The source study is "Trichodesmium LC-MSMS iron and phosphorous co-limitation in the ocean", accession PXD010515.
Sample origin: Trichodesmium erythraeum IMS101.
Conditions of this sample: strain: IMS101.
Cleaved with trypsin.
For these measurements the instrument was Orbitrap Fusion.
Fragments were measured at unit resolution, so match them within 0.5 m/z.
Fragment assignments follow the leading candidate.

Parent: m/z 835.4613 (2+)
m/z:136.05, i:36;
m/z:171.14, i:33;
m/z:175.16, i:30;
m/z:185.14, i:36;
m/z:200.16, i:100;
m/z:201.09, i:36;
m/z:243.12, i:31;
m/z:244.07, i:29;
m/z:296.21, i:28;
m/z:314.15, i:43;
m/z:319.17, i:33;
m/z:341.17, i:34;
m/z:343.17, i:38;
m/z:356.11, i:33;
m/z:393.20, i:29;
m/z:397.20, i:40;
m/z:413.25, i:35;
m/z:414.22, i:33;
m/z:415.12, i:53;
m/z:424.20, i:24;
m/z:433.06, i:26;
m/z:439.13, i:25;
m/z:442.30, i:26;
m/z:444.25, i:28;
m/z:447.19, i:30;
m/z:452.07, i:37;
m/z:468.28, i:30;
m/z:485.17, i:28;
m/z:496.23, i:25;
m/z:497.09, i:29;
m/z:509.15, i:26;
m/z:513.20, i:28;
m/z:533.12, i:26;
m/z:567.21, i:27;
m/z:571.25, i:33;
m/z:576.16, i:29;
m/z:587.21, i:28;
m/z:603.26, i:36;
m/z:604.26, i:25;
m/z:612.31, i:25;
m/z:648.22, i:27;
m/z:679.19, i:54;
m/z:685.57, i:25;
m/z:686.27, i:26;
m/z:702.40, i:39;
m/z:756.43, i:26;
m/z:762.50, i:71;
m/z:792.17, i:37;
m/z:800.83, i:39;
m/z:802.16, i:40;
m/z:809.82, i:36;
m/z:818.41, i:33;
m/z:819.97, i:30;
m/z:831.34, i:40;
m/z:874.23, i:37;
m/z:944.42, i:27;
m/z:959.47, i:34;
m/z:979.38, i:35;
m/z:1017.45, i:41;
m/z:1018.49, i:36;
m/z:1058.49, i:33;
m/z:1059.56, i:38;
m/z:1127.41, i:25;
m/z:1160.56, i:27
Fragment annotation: 319.17: y3 +ATK | 447.19: y4 +Q | 603.26: y6 +GV | 831.34: y8 +DI | 959.47: y9 +Q | 1058.49: y10 +V | 200.16: b2 +AQ | 442.30: b4 +IE | 513.20: b5 +A | 612.31: b6 +V | 296.21: b3-NH3 | 424.20: b4-H2O | 496.23: b5-NH3 | 485.17: a5
Candidates:
* AQIEAVVQDIGVQATK: 0.99
Mods: none
Molecular formula: C72H124N20O25
Calculated mass: 1668.9046 Da
Precursor error: +2.0 ppm
Backbone bonds with an ion: 9 of 15
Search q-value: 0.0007
Protein's organism: Trichodesmium erythraeum